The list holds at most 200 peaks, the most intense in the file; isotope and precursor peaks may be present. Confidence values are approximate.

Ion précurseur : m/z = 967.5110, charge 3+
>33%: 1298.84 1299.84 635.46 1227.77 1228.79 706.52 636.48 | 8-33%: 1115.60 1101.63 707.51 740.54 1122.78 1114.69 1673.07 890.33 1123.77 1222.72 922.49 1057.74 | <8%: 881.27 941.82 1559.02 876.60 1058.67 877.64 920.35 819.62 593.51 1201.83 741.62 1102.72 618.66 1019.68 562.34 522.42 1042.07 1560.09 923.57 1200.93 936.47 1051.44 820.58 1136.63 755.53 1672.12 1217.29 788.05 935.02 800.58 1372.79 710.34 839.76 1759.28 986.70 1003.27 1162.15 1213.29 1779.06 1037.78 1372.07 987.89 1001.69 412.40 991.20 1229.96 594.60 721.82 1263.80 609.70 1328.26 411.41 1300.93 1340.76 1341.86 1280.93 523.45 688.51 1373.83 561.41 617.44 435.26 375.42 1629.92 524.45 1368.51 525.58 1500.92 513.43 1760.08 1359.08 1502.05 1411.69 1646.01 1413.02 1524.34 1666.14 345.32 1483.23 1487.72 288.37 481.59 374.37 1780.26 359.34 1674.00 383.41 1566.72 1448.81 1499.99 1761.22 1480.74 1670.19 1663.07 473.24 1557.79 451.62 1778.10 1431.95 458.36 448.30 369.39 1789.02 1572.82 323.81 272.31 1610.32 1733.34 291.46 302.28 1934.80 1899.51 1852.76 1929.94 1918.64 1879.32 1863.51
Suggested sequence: DWGVDVFTVPGK[Carbamidomethyl]GYSLPEPIQLLNAK [0.50]
Ions assigned:
mz,ion
890.33,b16++
920.35,b8+
941.82,y17++
991.20,y18++
1003.27,b18++
1019.68,b9+
1051.44,b19++
1115.60,y20++
1122.78,y10+
1123.77,y10+ M+1
1340.76,b12-H2O+
1341.86,b12-H2O+ M+1
1779.06,b16+
1780.26,b16+ M+1

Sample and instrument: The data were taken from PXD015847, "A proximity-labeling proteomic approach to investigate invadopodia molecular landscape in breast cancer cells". The sample derives from Homo sapiens. Protease: trypsin. MS/MS acquired on LTQ Orbitrap Velos. Fragment tolerance: 0.5 m/z.